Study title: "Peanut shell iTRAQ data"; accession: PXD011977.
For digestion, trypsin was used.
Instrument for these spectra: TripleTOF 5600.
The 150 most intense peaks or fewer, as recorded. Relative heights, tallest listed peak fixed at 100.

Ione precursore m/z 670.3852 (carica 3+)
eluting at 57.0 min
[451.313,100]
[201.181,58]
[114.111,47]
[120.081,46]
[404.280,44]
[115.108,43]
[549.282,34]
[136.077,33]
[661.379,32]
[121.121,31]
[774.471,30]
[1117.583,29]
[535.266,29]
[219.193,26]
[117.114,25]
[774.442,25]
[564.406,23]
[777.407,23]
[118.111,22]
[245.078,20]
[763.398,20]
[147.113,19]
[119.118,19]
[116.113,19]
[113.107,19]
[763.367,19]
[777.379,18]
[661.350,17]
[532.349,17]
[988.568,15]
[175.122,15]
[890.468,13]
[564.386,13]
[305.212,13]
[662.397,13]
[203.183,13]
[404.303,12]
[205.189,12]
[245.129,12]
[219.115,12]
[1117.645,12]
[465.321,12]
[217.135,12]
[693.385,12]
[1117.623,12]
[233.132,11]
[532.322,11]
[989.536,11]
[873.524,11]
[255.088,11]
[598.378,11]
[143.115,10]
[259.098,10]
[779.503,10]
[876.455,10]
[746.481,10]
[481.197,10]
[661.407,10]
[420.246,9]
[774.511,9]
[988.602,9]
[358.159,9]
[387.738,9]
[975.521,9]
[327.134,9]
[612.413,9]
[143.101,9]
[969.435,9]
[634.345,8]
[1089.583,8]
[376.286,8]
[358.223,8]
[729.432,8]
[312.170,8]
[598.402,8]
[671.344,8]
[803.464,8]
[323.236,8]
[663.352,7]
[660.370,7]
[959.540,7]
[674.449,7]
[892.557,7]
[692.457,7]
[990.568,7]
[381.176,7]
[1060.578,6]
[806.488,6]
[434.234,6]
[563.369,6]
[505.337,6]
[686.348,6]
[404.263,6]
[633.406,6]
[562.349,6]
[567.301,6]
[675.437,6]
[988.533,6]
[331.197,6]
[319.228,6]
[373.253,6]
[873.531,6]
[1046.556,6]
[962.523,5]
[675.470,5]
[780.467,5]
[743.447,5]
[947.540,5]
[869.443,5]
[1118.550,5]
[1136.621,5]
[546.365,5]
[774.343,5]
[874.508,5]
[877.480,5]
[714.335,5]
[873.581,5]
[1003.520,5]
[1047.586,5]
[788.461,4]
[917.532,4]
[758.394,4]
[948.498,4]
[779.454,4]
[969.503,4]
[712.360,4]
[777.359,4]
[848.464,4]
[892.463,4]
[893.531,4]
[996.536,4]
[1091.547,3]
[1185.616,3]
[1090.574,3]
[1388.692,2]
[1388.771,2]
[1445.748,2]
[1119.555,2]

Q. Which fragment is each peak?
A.
451.313 y1 +K[iTRAQ8plex]
564.406 y2 +L
692.457 y3 +Q
779.503 y4 +S
803.464 y11++
404.280 b1 +[iTRAQ8plex]-V
532.349 b2 +Q
661.379 b3 +E
774.471 b4 +L
873.531 b5 +V
988.568 b6 +D
1117.623 b7 +E
674.449 y3-H2O
675.437 y3-NH3
376.286 a1
746.481 a4
305.212 whole tag
113.107 reporter
114.111 reporter
115.108 reporter
116.113 reporter
117.114 reporter
118.111 reporter
119.118 reporter
121.121 reporter

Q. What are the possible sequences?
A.
* [iTRAQ8plex]-VQELVDELSQLK[iTRAQ8plex] [0.99]